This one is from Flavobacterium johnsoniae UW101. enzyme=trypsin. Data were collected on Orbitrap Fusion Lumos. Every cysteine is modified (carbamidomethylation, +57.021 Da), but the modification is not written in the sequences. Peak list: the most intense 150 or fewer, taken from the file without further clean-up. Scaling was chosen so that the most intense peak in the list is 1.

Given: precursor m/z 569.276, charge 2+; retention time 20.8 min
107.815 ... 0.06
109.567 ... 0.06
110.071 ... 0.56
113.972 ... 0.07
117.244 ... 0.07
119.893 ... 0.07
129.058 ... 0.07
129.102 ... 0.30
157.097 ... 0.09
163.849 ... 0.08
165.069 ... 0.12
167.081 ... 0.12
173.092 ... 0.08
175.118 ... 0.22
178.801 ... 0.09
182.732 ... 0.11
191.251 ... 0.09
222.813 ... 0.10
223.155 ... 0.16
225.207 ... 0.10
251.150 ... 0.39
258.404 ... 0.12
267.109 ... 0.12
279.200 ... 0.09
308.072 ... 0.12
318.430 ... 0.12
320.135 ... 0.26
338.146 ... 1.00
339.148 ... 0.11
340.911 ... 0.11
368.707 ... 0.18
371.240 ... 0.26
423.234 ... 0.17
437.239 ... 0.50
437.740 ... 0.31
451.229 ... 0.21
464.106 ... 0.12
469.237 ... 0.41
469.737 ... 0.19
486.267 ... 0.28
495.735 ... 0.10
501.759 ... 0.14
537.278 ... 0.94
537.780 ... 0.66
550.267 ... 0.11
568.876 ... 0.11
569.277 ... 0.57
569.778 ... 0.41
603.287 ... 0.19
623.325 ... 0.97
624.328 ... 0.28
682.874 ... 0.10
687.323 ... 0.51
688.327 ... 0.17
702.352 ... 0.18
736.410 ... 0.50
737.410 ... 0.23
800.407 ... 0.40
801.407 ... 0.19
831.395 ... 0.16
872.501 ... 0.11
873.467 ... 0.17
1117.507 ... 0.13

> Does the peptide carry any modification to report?
Yes, the peptide is modified: oxidation on M8.

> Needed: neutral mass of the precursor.
First m/z − 1.00728, then × 2: 1136.537 Da.

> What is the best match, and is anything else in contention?
AEHLHDLM[Oxidation]R, probability 99%

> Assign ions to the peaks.
175.118	y1
550.267	y4
687.323	y5
800.407	y6
469.237	y7++
338.146	b3
451.229	b4
371.240	y3-CH4SO
486.267	y4-CH4SO
623.325	y5-CH4SO
736.410	y6-CH4SO
873.467	y7-CH4SO
437.239	y7-CH4SO++
320.135	b3-H2O
173.092	a2
423.234	a4
537.278	precursor-CH4SO++
569.277	precursor++
110.071	imm(H)
339.148	b3 isotope
437.740	y7-CH4SO++ isotope
469.737	y7++ isotope
537.780	precursor-CH4SO++ isotope
569.778	precursor++ isotope
624.328	y5-CH4SO isotope
688.327	y5 isotope
737.410	y6-CH4SO isotope
801.407	y6 isotope

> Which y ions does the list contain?
y1, y4, y5, y6 and y7.

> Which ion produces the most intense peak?
The ion b3 accounts for m/z 338.146: the first 3 residues (AEH), charge 1+.

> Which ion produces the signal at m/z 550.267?
For m/z 550.267, the assignment is y4: the last 4 residues (DLMR), charge 1+.